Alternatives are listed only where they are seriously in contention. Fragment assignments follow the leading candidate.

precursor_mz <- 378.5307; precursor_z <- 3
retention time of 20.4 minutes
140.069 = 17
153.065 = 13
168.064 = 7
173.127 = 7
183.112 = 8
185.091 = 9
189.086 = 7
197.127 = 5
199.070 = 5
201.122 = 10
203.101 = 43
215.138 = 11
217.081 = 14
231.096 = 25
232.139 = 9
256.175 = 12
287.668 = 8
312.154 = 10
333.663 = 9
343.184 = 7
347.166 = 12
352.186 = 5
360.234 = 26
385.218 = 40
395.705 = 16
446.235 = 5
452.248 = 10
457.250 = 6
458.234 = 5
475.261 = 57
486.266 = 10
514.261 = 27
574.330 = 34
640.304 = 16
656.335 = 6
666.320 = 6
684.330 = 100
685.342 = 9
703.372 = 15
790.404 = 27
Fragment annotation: [(360.234, "y3 +GRK"), (475.261, "y4 +N(deam)"), (574.330, "y5 +V"), (287.668, "y5 2+"), (703.372, "y6 +E"), (352.186, "y6 2+"), (790.404, "y7 +S"), (395.705, "y7 2+"), (452.248, "y8 2+ +L"), (231.096, "b2 +TE"), (457.250, "y4-H2O"), (458.234, "y4-NH3"), (343.184, "y6-H2O 2+"), (203.101, "a2"), (173.127, "int LS-CO"), (183.112, "int LS-H2O"), (189.086, "int SE-CO"), (199.070, "int SE-H2O"), (201.122, "int LS"), (217.081, "int SE")]
Suggested sequence: TELSEVN(deam)GRK
Confidence in the match: 0.99
Mods: deamidation on N7
Precursor mass error: -1.9 ppm
Share of listed intensity explained: 50%
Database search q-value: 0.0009
Species: Rhodotorula toruloides

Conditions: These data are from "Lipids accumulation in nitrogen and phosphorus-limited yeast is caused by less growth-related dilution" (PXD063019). Organisms in this study: Yarrowia lipolytica and Rhodotorula toruloides. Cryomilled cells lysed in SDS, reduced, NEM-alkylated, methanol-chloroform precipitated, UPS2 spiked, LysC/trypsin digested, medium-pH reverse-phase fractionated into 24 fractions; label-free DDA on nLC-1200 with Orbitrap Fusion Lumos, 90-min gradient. Conditions of this sample: strain: IFO0880; material: cells; method: label-free data-dependent acquisition, Orbitrap Fusion Lumos. The digestion used trypsin. The fragments were produced by HCD.